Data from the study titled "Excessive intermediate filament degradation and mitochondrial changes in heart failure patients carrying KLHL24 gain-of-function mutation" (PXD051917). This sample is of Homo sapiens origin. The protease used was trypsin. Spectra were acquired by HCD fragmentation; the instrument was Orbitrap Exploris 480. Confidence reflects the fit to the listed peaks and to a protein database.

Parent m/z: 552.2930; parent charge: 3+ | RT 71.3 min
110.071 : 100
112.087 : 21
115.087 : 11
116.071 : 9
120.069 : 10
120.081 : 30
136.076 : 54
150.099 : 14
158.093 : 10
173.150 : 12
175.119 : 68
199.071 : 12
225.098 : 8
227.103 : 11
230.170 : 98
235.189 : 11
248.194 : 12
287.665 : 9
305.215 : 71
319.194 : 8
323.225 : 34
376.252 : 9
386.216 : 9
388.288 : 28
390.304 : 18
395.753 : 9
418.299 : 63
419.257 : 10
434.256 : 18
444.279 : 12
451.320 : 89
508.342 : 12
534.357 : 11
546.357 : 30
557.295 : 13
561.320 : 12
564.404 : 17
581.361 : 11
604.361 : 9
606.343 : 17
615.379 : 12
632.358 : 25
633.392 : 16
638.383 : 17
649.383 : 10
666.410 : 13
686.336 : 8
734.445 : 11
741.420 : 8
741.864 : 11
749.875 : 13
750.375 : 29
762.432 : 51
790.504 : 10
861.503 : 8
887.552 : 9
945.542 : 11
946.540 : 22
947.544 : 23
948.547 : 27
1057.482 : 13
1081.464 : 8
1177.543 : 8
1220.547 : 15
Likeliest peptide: (tmtpro)-LYGANEEGWRR (near certain)
Mods: a TMTpro tag on the N-terminus
Elemental formula: C67[13C]7H112N20[15N]2O21
Theoretical neutral mass: 1653.8548 Da
Explained intensity: 28%
Source protein: Cathepsin L2 (CTSV, O60911)
Position in protein: 39-49
Stretches of unproven order: A4-E7, G8-R10
Peak assignments:
- immonium R-NH3, 112.087
- immonium Y, 136.076
- y1-NH3, 158.093
- y1, 175.119
- y4++, 287.665
- tag ion, 305.215
- a1, 390.304
- b1, 418.299
- y4-NH3, 557.295
- b2, 581.361
- b3, 638.383
- y5-NH3, 686.336
- y9-NH3, 1057.482
- y10-NH3, 1220.547
Likely also present: (tmtpro)-LQSEVQNTK(tmtpro) [z=3] - y1 451.320, b2 546.357, b3 633.392, y3 666.410, b4 762.432, b5 861.503